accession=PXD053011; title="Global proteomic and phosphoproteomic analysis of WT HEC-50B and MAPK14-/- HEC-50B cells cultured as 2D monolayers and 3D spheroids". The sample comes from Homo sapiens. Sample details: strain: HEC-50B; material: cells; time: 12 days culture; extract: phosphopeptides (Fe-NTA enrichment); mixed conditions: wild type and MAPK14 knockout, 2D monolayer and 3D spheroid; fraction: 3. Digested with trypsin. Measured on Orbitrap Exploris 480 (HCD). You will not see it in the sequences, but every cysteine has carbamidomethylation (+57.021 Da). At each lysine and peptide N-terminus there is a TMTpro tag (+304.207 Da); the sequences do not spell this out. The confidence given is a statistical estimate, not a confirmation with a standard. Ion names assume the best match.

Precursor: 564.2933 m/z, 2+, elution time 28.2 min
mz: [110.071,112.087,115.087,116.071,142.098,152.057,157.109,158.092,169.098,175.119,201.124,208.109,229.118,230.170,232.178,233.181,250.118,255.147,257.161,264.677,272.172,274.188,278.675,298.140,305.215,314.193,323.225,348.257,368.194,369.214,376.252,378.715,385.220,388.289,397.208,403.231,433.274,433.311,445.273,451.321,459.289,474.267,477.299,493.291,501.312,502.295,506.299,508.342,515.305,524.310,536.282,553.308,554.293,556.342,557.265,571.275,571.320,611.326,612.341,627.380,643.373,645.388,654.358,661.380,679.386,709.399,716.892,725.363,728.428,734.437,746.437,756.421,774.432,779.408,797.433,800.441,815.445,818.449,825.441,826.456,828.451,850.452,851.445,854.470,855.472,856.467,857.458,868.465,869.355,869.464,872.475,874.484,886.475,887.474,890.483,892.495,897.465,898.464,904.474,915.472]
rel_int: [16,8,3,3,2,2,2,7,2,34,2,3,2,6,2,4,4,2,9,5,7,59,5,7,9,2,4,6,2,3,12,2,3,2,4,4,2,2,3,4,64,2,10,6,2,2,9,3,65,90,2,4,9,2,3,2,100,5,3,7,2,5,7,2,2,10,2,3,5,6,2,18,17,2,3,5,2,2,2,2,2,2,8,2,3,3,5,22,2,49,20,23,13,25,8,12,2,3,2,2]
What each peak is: 112.087 is imm R-NH3, 157.109 is y1-H2O, 158.092 is y1-NH3, 169.098 is PA internal, 175.119 is y1, 201.124 is EV-CO internal, 229.118 is EV internal, 257.161 is y2-NH3, 274.188 is y2, 298.140 is PAE internal, 305.215 is tag ion, 348.257 is a1, 376.252 is b1, 385.220 is y3-H2O, 397.208 is PAEV internal, 403.231 is y3, 459.289 is b2-H3PO4, 474.267 is y4, 515.305 is precursor-H3PO4++, 553.308 is y5-H2O, 554.293 is y5-NH3, 556.342 is b3-H3PO4, 557.265 is b2, 571.320 is y5, 627.380 is b4-H3PO4, 654.358 is y6-H3PO4, 756.421 is b5-H3PO4
Leading candidate: AT[Phospho]PAEVR
Certainty: 0.99
Mods: phosphorylation on T2
Error: +1.1 ppm
Matched intensity: 47%
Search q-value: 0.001
Cleavage: one end was not made by the enzyme